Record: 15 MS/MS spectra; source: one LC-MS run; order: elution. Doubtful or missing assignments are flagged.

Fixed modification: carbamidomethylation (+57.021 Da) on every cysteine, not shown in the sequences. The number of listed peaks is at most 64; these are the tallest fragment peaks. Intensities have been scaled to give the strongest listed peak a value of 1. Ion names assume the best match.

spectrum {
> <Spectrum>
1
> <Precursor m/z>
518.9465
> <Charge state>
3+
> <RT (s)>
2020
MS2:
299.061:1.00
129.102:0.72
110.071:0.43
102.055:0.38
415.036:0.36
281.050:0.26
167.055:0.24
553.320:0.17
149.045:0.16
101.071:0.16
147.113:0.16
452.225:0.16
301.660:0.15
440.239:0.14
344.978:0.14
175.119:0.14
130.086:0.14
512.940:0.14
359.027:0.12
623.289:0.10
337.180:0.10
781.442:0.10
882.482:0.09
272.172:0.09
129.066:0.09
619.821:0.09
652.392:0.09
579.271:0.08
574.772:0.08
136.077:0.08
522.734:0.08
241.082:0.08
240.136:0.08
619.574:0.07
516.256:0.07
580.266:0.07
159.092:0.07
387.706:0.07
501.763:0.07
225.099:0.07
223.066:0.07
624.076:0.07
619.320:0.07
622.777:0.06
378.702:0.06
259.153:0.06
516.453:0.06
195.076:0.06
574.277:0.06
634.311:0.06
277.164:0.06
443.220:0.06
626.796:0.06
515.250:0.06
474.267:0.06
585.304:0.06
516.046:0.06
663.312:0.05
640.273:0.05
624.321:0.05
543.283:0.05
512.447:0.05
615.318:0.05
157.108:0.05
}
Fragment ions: 101.07 is imm(Q) | 102.06 is imm(E) | 110.07 is imm(H) | 157.11 is y1-H2O | 175.12 is y1 | 277.16 is y4++ | 301.66 is b6++ | 337.18 is b7++ | 378.70 is b8-H2O++ | 387.71 is b8++ | 440.24 is y3 | 443.22 is b9-H2O++ | 452.23 is b9++ | 501.76 is b10++ | 512.94 is prec-H2O+++ | 553.32 is y4 | 652.39 is y5 | 781.44 is y6 | 882.48 is y7
Peptide matches:
- RPPGHGATEVLHQR: 0.99

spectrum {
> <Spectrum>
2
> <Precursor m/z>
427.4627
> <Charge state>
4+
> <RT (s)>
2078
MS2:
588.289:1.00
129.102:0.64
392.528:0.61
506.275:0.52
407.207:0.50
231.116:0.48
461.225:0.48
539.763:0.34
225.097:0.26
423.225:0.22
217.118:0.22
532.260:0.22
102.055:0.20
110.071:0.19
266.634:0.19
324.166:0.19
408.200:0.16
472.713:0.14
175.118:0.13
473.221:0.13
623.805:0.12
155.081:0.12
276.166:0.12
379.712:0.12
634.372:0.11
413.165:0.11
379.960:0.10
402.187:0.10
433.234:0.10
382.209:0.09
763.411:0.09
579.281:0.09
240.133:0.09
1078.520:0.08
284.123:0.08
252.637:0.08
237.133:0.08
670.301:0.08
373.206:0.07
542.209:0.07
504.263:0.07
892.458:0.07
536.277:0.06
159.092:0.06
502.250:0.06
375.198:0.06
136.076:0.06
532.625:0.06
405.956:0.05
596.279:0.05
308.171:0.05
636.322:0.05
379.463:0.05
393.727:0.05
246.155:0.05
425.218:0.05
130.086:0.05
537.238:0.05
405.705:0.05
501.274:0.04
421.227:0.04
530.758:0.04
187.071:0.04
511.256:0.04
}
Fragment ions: 102.06 is imm(E) | 110.07 is imm(H) | 155.08 is int(PG) | 175.12 is y1 | 187.07 is int(GE) | 225.10 is b2 | 231.12 is b4++ | 237.13 is int(HV) | 266.63 is b5++ | 276.17 is y2 | 284.12 is int(PGE) | 308.17 is int(VHA) | 324.17 is b3 | 373.21 is y6-H2O++ | 382.21 is y6++ | 392.53 is y10+++ | 405.71 is y14++++ | 405.96 is y14++++ isotope | 407.21 is y3 | 413.17 is int(PGEE) | 461.23 is b4 | 472.71 is b9++ | 502.25 is y8-H2O++ | 504.26 is a5 | 506.28 is y4 | 511.26 is y8++ | 530.76 is y9-H2O++ | 532.26 is b5 | 537.24 is b10++ | 539.76 is y9++ | 542.21 is int(PGEEE) | 579.28 is y10-H2O++ | 588.29 is y10++ | 623.81 is y11++ | 634.37 is y5 | 670.30 is int(PGEEEK) | 763.41 is y6 | 892.46 is y7 | 1078.52 is y9
Peptide matches:
- SHVHAPGEEEKVMTR: 0.99

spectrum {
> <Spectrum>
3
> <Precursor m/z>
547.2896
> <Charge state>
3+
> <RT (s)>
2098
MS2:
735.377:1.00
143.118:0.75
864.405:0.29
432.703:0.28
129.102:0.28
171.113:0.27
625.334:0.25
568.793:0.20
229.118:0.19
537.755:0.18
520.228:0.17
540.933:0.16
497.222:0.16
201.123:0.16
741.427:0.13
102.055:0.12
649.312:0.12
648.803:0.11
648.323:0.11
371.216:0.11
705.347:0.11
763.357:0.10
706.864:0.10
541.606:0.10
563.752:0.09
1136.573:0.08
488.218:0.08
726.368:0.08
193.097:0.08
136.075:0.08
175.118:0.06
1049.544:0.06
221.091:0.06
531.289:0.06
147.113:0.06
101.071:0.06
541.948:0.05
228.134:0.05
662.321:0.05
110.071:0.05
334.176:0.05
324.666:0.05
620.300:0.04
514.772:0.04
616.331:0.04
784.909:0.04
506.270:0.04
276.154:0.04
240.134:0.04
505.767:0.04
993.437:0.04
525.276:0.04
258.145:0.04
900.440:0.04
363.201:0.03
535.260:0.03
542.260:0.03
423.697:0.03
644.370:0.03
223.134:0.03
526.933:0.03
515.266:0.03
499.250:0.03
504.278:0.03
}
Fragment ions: 102.06 is imm(E) | 129.10 is y1-H2O | 136.08 is imm(Y) | 143.12 is a2 | 147.11 is y1 | 171.11 is b2 | 193.10 is int(GY-CO) | 201.12 is int(LS) | 221.09 is int(GY) | 228.13 is b3 | 258.15 is y2-H2O | 276.15 is y2 | 334.18 is int(GYL) | 504.28 is b5 | 525.28 is y9++ | 541.61 is prec-NH3+++ | 568.79 is y10++ | 616.33 is y5-H2O | 625.33 is y11++ | 706.86 is y12++ | 726.37 is y13-H2O++ | 735.38 is y13++ | 784.91 is y14++ | 1049.54 is y9 | 1136.57 is y10
Peptide matches:
- AVGYLSGKTEETKEK: 0.99

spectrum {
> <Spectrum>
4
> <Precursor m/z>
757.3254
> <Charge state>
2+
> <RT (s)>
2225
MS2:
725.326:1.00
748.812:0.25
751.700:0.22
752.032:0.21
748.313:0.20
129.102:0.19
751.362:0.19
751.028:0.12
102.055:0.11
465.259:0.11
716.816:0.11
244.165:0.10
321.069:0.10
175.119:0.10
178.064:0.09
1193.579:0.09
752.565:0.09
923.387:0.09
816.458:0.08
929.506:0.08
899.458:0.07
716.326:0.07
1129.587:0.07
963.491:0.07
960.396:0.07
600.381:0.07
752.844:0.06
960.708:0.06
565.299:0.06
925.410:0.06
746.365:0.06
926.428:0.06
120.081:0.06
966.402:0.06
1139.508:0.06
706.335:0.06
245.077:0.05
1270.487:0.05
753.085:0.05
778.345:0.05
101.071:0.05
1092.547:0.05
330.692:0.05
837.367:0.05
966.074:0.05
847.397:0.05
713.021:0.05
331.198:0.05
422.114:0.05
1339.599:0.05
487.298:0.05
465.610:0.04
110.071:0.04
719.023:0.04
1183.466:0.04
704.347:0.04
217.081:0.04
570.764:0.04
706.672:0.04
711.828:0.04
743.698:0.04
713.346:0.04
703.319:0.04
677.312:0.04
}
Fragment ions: 102.06 is imm(E) | 129.10 is y1-H2O | 244.17 is y2 | 321.07 is b2 | 331.20 is y3 | 422.11 is b3 | 487.30 is y4 | 600.38 is y5 | 677.31 is y11++ | 725.33 is prec-CH4SO++ | 748.31 is prec-H2O++ | 748.81 is prec-NH3++ | 816.46 is y7 | 963.49 is y8 | 1092.55 is y9 | 1129.59 is y10-CH4SO | 1183.47 is b9 | 1193.58 is y10 | 1270.49 is b10
Peptide matches:
- CCTEM(+15.99)SELRSPK: 0.99

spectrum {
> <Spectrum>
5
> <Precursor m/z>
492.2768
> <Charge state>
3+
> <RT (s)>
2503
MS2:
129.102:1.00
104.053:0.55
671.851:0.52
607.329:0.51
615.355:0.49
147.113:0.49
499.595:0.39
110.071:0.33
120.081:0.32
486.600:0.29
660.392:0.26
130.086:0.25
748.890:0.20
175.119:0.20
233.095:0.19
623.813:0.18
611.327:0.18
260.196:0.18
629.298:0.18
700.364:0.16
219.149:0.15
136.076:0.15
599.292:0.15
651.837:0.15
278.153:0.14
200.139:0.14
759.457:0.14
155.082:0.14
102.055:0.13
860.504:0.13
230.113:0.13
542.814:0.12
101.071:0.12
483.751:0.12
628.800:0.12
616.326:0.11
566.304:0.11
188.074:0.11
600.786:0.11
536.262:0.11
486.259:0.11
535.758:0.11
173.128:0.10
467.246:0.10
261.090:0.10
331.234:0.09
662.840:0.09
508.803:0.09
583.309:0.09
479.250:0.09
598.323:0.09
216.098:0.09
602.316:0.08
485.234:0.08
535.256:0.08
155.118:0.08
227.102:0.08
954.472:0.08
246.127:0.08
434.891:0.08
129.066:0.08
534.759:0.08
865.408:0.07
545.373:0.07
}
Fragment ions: 101.07 is imm(Q) | 129.10 is y1-H2O | 130.09 is y1-NH3 | 147.11 is y1 | 227.10 is b2-NH3 | 260.20 is y2 | 486.60 is prec-NH3+++ | 660.39 is y6 | 759.46 is y7 | 860.50 is y8
Peptide matches:
- KDDQKTVDTALLK: 0.99

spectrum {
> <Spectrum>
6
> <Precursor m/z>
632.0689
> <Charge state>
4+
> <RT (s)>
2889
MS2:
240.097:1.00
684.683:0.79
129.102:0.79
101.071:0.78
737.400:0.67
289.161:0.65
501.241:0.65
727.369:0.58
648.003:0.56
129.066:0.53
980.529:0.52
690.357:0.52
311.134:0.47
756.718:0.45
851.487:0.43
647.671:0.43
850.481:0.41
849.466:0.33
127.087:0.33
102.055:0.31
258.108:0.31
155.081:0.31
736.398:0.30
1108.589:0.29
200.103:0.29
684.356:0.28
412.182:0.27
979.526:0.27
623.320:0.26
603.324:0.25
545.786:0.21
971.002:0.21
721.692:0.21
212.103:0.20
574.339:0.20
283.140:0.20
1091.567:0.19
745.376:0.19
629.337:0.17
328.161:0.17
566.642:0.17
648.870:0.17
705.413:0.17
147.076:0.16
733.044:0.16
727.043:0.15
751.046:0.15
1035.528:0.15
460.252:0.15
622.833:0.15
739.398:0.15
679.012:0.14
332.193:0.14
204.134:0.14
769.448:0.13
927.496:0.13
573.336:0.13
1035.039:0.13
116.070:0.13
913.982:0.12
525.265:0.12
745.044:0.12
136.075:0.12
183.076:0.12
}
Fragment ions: 101.07 is imm(Q) | 102.06 is a1 | 240.10 is b2-H2O | 258.11 is b2 | 289.16 is y2 | 311.13 is b3-H2O | 328.16 is int(QAQ) | 501.24 is y4 | 566.64 is y14+++ | 629.34 is y5 | 647.67 is y16+++ | 648.00 is y16+++ isotope | 648.87 is y11++ | 690.36 is y17+++ | 705.41 is y12++ | 733.04 is y18+++ | 756.72 is y19+++ | 769.45 is y13++ | 849.47 is y14++ | 913.98 is y15++ | 927.50 is y8 | 971.00 is y16++ | 1035.04 is y17++
Peptide matches:
- EQAQQNECQIQKLNALKPDNR: 0.99

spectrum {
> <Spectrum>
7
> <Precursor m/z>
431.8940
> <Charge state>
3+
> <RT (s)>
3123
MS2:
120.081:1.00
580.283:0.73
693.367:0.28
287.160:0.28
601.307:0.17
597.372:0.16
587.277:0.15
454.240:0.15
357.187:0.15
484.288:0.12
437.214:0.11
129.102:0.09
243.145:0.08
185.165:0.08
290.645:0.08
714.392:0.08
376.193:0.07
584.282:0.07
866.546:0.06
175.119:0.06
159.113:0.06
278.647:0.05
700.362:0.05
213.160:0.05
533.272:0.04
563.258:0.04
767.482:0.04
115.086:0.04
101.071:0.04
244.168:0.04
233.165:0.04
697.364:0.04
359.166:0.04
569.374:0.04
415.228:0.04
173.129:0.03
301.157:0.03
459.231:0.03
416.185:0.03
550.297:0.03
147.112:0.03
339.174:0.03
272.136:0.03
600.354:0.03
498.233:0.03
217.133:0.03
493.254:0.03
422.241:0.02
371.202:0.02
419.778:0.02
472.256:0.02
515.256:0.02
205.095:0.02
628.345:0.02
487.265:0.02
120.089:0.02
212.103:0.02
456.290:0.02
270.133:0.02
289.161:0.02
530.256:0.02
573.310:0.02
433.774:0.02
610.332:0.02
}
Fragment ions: 120.08 is imm(F) | 175.12 is y1 | 205.10 is int(FG) | 212.10 is int(NP) | 243.15 is b2 | 272.14 is y2-NH3 | 289.16 is y2 | 290.65 is y5++ | 301.16 is b5++ | 339.17 is b3-H2O | 357.19 is b3 | 359.17 is y3-NH3 | 376.19 is y3 | 416.19 is y4-NH3 | 437.21 is b4-NH3 | 454.24 is b4 | 472.26 is int(NPFL) | 487.27 is int(KNPF) | 563.26 is y5-NH3 | 573.31 is a5 | 580.28 is y5 | 584.28 is b5-NH3 | 601.31 is b5 | 693.37 is y6 | 697.36 is b6-NH3 | 714.39 is b6
Peptide matches:
- NKNPFLFGSNR: 0.99

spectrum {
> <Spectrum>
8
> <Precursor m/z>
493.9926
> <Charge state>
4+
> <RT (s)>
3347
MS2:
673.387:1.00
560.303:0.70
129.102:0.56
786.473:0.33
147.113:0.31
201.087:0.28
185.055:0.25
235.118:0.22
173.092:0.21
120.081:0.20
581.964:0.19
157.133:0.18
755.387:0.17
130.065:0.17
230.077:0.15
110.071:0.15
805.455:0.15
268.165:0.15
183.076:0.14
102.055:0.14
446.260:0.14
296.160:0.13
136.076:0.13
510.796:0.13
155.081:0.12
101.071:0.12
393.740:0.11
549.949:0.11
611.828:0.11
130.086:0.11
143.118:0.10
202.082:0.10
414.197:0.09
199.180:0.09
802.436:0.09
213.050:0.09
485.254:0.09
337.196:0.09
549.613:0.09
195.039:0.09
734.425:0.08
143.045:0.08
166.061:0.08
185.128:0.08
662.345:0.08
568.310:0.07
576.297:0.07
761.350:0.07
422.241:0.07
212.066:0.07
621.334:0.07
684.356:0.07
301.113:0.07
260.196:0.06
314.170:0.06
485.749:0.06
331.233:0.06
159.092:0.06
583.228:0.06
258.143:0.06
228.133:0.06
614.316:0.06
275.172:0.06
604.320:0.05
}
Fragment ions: 101.07 is imm(Q) | 110.07 is imm(H) | 120.08 is imm(F) | 129.10 is y1-H2O | 130.09 is y1-NH3 | 147.11 is y1 | 159.09 is imm(W) | 202.08 is a2 | 212.07 is b2-H2O | 213.05 is b2-NH3 | 230.08 is b2 | 258.14 is y2-NH3 | 275.17 is y2 | 422.24 is y3 | 510.80 is y9++ | 549.61 is y14+++ | 549.95 is y14+++ isotope | 568.31 is y10++ | 581.96 is y15+++ | 611.83 is y11++ | 621.33 is y5 | 662.35 is y12++ | 734.43 is y6 | 755.39 is y13++ | 805.46 is y7
Peptide matches:
- DNPHWTSDSKALQAFQK: 0.99

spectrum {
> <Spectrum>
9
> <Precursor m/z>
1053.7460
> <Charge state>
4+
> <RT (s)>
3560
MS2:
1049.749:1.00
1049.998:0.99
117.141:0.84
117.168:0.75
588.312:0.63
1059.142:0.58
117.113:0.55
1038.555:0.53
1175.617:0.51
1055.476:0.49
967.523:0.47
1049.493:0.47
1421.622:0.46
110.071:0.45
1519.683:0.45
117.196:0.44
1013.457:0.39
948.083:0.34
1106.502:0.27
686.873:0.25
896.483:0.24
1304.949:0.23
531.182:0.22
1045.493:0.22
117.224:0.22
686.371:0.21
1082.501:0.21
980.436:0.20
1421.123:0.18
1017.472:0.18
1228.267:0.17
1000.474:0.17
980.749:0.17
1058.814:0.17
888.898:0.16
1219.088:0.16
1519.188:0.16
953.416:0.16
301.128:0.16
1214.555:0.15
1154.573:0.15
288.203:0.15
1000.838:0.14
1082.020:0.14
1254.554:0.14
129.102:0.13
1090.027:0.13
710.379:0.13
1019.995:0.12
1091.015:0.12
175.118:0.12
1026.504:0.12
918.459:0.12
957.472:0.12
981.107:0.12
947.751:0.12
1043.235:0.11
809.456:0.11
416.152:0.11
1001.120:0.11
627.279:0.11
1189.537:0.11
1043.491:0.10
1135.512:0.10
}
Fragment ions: 110.07 is imm(H) | 175.12 is y1 | 301.13 is b2 | 416.15 is b3 | 531.18 is b4 | 588.31 is y11++ | 686.37 is y13++ | 686.87 is y13++ isotope | 710.38 is y6 | 809.46 is y7 | 888.90 is b15++ | 896.48 is y8 | 947.75 is b24+++ | 948.08 is b24+++ isotope | 953.42 is b16++ | 967.52 is y9 | 1000.47 is b8 | 1017.47 is b17++ | 1038.56 is y10 | 1049.49 is prec-NH3++++ | 1049.75 is prec-NH3++++ isotope | 1050.00 is prec-NH3++++ 2nd isotope | 1058.81 is b27+++ | 1059.14 is b27+++ isotope | 1082.50 is b28+++ | 1090.03 is y20++ | 1175.62 is y11 | 1189.54 is b20++ | 1214.56 is b10 | 1421.12 is b24++ | 1421.62 is b24++ isotope | 1519.19 is b26++ | 1519.68 is b26++ isotope
Peptide matches:
- HYDDQGRKVDEYGNVEKQTDEYGNPVHAASVTYVATR: 0.90

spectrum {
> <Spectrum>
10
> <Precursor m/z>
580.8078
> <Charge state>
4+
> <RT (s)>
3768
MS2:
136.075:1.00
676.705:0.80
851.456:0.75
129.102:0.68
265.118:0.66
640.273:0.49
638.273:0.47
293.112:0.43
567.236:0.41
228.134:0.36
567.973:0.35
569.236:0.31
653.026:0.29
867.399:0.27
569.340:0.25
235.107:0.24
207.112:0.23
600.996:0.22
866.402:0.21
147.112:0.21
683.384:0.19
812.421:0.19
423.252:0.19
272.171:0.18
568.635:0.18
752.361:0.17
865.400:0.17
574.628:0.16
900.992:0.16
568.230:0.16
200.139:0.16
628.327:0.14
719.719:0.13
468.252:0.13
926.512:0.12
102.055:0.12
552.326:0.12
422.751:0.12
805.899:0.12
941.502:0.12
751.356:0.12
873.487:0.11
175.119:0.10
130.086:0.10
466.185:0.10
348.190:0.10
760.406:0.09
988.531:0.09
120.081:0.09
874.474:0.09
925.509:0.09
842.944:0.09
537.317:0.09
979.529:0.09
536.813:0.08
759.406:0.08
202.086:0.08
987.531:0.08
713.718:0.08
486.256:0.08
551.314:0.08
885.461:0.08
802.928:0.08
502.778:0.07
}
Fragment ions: 102.06 is imm(E) | 120.08 is imm(F) | 129.10 is y1-H2O | 130.09 is y1-NH3 | 136.08 is imm(Y) | 147.11 is y1 | 228.13 is int(AGV) | 265.12 is a2 | 293.11 is b2 | 502.78 is y9++ | 567.97 is y15+++ | 601.00 is y16+++ | 653.03 is y18+++ | 676.71 is y19+++ | 719.72 is y20+++ | 802.93 is y14++ | 812.42 is b15-NH3++ | 842.94 is y15-NH3++ | 851.46 is y15++ | 900.99 is y16++ | 987.53 is y9-NH3 | 988.53 is y9-NH3 isotope
Peptide matches:
- YEAGVVPPARFEAPRYEAGIK: 0.90
Looks chimeric with: KMEKELINLATMCR, 3+, precursor 579.63. Ions: 175.12 is y1 | 567.24 is y4 | 638.27 is y5 | 751.36 is y6 | 759.41 is b6 | 865.40 is y7

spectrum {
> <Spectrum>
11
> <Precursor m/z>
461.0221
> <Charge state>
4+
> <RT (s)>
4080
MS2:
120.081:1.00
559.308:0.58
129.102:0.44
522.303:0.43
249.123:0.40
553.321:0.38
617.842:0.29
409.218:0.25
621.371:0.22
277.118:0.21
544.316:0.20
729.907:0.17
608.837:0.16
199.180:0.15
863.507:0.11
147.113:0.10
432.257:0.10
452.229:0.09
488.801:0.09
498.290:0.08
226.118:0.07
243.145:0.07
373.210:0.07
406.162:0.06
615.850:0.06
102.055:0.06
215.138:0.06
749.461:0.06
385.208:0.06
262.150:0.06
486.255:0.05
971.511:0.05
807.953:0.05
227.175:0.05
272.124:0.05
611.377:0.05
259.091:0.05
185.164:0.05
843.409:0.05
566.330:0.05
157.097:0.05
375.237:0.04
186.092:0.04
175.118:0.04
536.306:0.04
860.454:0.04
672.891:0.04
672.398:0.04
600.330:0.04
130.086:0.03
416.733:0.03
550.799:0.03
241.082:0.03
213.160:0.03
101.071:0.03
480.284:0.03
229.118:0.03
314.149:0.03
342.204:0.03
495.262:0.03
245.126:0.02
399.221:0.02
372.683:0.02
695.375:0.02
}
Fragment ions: 101.07 is imm(Q) | 102.06 is imm(E) | 120.08 is imm(F) | 129.10 is y1-H2O | 130.09 is y1-NH3 | 147.11 is y1 | 199.18 is a2 | 227.18 is b2 | 272.12 is int(GVD) | 342.20 is int(DLL) | 373.21 is y9+++ | 385.21 is int(IGVD) | 480.28 is b5-H2O | 498.29 is b5 | 550.80 is y9-NH3++ | 559.31 is y9++ | 611.38 is b6 | 615.85 is y10++ | 672.40 is y11++ | 729.91 is y12++ | 807.95 is y14++
Peptide matches:
- IIGVDLLPNRFEQAKK: 0.90
Looks chimeric with: FEEINKVLFSR, 3+, precursor 461.25. Ions: 175.12 is y1 | 262.15 is y2 | 277.12 is b2 | 406.16 is b3 | 409.22 is y3 | 522.30 is y4 | 621.37 is y5 | 860.45 is b7 | 863.51 is y7

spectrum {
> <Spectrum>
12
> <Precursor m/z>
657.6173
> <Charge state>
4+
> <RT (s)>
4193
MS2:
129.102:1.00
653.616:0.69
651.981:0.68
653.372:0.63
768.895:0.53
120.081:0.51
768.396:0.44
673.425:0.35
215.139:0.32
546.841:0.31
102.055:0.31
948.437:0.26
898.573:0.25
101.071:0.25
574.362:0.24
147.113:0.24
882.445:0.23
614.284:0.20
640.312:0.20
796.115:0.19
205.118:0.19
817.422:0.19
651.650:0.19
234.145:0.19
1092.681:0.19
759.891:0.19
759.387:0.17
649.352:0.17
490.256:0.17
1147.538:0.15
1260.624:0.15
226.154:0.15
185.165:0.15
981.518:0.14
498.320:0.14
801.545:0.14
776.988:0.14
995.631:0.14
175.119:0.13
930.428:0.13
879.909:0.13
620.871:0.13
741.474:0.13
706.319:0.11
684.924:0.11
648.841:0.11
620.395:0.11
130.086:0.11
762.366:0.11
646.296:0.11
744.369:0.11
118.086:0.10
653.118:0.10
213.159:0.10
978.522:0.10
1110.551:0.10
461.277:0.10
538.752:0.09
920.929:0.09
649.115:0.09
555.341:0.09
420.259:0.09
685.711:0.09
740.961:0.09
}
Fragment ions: 101.07 is imm(Q) | 102.06 is a1 | 120.08 is imm(F) | 129.10 is y1-H2O | 130.09 is y1-NH3 | 147.11 is y1 | 185.17 is int(VI-CO) | 213.16 is int(VI) | 215.14 is a2 | 226.15 is int(PK) | 234.15 is y2 | 420.26 is int(PPPK) | 461.28 is y4 | 498.32 is y9++ | 538.75 is b9++ | 546.84 is y10++ | 574.36 is y5 | 653.12 is prec-H2O++++ | 653.37 is prec-NH3++++ | 673.43 is y6 | 740.96 is y13++ | 744.37 is b6-H2O | 759.39 is b13-H2O++ | 759.89 is b13-NH3++ | 762.37 is b6 | 768.40 is b13++ | 768.90 is b13++ isotope | 898.57 is y8 | 930.43 is b8-H2O | 948.44 is b8 | 995.63 is y9 | 1092.68 is y10 | 1147.54 is b10 | 1260.62 is b11
Peptide matches:
- EIFRTDGEQALKFPPPKVIQVSK: 0.99

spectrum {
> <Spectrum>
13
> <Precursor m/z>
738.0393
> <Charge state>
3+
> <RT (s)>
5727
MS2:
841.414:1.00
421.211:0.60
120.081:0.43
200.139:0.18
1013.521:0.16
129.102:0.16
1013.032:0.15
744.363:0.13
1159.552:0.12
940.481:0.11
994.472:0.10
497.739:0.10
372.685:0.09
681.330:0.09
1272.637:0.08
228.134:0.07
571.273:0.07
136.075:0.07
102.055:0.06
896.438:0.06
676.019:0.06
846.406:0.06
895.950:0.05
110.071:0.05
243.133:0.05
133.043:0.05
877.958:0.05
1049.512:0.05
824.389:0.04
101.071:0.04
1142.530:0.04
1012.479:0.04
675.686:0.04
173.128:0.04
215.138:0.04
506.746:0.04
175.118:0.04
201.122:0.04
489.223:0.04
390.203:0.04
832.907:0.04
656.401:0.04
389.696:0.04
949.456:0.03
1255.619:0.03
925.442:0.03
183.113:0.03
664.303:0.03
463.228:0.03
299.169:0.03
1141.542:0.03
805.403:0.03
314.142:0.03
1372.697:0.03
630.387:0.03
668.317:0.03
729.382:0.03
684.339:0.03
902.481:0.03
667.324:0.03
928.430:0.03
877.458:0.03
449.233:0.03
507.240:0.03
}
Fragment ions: 101.07 is imm(Q) | 102.06 is imm(E) | 120.08 is imm(F) | 175.12 is y1 | 183.11 is a2 | 372.69 is y6++ | 389.70 is b7++ | 421.21 is y7++ | 463.23 is b8++ | 497.74 is b9-H2O++ | 506.75 is b9++ | 571.27 is b10-H2O++ | 664.30 is b6-NH3 | 681.33 is b6 | 744.36 is y6 | 824.39 is y7-NH3 | 841.41 is y7 | 925.44 is b8 | 940.48 is y8 | 994.47 is b9-H2O | 1012.48 is b9 | 1141.54 is b10-H2O | 1142.53 is b10-NH3 | 1159.55 is b10 | 1272.64 is b11
Peptide matches:
- (-17.03)-QVKNNNPFSFLVPPQESQR: 0.99

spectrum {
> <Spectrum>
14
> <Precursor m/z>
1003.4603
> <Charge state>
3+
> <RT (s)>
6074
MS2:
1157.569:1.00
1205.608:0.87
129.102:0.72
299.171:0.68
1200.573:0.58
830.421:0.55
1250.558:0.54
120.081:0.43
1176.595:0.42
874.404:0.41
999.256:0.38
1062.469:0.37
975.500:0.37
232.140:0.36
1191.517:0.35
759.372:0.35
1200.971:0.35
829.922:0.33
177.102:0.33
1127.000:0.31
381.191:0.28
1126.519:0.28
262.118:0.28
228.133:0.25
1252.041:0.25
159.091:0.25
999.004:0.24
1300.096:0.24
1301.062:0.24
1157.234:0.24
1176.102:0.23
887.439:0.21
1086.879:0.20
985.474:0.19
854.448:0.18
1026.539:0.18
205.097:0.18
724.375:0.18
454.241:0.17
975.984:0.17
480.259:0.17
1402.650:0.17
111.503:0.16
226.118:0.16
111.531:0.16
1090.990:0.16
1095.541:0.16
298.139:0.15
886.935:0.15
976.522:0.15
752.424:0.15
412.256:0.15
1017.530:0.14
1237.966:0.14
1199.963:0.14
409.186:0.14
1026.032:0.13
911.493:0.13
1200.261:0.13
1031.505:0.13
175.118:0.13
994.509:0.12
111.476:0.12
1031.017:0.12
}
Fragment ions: 120.08 is imm(F) | 175.12 is y1 | 177.10 is a2 | 205.10 is b2 | 232.14 is y2 | 262.12 is b3 | 381.19 is a4 | 409.19 is b4 | 759.37 is y7 | 1127.00 is y21++ | 1191.52 is y22-H2O++
Peptide matches:
- GFGFVTFASENSMKDAIEGM(+15.99)NGQNLDGR: 0.60
- GFGFVTFASENSM(+15.99)KDAIEGMNGQNLDGR: 0.30
The peaks do not settle the modification site.
Looks chimeric with: LNALKPDNRIESEGGLIETWNPNNKPFQCAGVALSR, 4+, precursor 1003.01. Ions: 228.13 is b2 | 299.17 is b3 | 412.26 is b4 | 752.42 is b7 | 1205.61 is y11

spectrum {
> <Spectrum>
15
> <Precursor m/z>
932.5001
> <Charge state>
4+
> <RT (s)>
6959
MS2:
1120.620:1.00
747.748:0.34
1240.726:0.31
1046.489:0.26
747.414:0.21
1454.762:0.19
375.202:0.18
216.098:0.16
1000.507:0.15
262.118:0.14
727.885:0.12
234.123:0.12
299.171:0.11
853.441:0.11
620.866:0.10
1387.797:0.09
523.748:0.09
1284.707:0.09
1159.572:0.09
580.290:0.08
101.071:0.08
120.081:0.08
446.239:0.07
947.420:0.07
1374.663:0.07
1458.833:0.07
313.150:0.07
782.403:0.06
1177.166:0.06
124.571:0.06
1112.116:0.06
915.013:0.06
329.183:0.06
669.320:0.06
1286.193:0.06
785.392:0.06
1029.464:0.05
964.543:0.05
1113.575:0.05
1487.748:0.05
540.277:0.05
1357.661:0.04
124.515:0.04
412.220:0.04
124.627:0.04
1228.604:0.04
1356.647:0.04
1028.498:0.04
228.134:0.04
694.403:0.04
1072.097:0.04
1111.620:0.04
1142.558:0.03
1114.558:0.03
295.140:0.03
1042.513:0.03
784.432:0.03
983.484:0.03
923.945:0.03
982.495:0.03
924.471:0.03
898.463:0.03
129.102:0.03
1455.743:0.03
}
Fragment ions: 101.07 is imm(Q) | 120.08 is imm(F) | 129.10 is y1-H2O | 216.10 is int(SQ) | 228.13 is int(QV) | 234.12 is a2 | 262.12 is b2 | 295.14 is int(PSQ-H2O) | 299.17 is int(QAV) | 313.15 is int(PSQ) | 329.18 is int(ISQ) | 375.20 is b3 | 412.22 is int(PSQV) | 446.24 is b4 | 540.28 is int(PSQVQ) | 620.87 is y12++ | 669.32 is int(PSQVQE) | 694.40 is y13++ | 747.41 is y21+++ | 747.75 is y21+++ isotope | 915.01 is y17++ | 947.42 is b9 | 964.54 is y18++ | 1029.46 is b10-NH3 | 1046.49 is b10 | 1072.10 is y20++ | 1111.62 is y21-H2O++ | 1112.12 is y21-NH3++ | 1120.62 is y21++ | 1142.56 is b11-NH3 | 1159.57 is b11 | 1177.17 is y22++ | 1228.60 is b12-H2O | 1240.73 is y12 | 1284.71 is y24++ | 1356.65 is b13-H2O | 1357.66 is b13-H2O isotope | 1374.66 is b13 | 1387.80 is y13 | 1458.83 is y14 | 1487.75 is b14
Peptide matches:
- NFLAGSQDNVISQIPSQVQELAFPGSAQAVEKLLK: 0.90

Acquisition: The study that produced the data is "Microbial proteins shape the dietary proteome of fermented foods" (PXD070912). Metaproteomic survey of 17 fermented foods, each analysed in triplicate, to measure how much microbial protein contributes to the food proteome. This subset holds three tempeh runs. Conditions of this sample: material: tempeh; extract: SDS lysate, S-Trap tryptic peptides. The protein sample was treated with trypsin for digestion. Instrument and fragmentation method: Orbitrap Exploris 480, HCD.